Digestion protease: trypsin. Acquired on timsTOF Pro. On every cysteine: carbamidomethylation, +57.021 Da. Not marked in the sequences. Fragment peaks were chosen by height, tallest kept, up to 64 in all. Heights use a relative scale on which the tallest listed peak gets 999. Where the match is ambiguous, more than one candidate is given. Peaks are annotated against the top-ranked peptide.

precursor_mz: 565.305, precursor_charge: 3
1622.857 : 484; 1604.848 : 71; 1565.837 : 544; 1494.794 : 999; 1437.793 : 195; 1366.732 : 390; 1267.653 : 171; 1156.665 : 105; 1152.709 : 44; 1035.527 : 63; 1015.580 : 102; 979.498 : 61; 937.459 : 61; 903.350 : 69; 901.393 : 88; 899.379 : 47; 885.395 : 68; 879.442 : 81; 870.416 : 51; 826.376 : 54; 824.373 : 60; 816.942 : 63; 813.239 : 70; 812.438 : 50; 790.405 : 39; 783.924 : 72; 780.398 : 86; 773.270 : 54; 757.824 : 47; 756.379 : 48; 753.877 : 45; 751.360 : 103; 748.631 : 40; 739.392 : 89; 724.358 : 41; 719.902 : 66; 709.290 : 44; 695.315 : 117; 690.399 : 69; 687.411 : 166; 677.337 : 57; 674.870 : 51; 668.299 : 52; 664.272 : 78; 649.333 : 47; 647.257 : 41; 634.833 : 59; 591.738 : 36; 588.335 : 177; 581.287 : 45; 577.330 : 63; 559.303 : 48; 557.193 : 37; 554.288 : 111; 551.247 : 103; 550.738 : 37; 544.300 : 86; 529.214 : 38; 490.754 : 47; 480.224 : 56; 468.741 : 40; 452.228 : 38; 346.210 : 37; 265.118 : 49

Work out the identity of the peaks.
[(1494.79, "y_14"), (1565.84, "y_15"), (1622.86, "y_16"), (1366.73, "y_12"), (1437.79, "y_13"), (588.34, "y_5"), (1267.65, "y_11"), (687.41, "y_6"), (1015.58, "y_9"), (739.39, "y_14-NH3 2+"), (1604.85, "y_16-H2O"), (674.87, "y_12-H2O 2+"), (559.30, "precursor-H2O 3+"), (346.21, "y_3")]

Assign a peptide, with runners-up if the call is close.
AGAGAVDHSQLVELAQK (prob. 99%)

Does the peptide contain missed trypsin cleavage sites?
No, none.

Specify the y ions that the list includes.
y3, y5, y6, y9, y11, y12, y13, y14, y15 and y16.